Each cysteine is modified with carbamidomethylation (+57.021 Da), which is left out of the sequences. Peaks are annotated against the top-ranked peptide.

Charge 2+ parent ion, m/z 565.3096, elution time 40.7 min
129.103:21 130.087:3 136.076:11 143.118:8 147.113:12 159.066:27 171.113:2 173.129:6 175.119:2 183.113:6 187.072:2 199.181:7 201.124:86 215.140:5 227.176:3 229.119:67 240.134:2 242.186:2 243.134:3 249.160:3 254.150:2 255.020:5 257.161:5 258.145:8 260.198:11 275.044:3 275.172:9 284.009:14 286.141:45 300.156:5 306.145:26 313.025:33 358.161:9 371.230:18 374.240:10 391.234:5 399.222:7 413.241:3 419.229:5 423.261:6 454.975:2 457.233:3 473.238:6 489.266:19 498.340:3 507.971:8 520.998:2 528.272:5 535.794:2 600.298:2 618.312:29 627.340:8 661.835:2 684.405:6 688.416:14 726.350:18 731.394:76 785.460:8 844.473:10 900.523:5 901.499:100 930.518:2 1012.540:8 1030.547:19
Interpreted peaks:
129.10: y1-H2O
130.09: y1-NH3
143.12: internal GI-CO
147.11: y1
171.11: internal GI
187.07: internal EG
199.18: internal IL-CO
201.12: a2
215.14: internal LQ(deam)-CO
227.18: internal IL
229.12: b2
243.13: internal LQ(deam)
257.16: y2-H2O
258.15: a3
275.17: y2
286.14: b3
300.16: internal EGI
358.16: internal LQ(deam)D
371.23: a4
374.24: y3
399.22: b4
413.24: internal EGIL
457.23: internal LQ(deam)DV
489.27: y4
600.30: y5-H2O
618.31: y5
731.39: y6
844.47: y7
901.50: y8
1012.54: y9-H2O
1030.55: y9
Putative IDs:
* VEGILQ(deam)DVQK (confidence 99%)
Chemical formula: C49H84N12O18
Calculated monoisotopic mass: 1128.6027 Da
Matched intensity: 70%
Bonds covered: 9 of 9
Protein's organism: Homo sapiens

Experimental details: The biological source of the sample is Homo sapiens. Digestion enzyme: trypsin. Fragmentation method: HCD.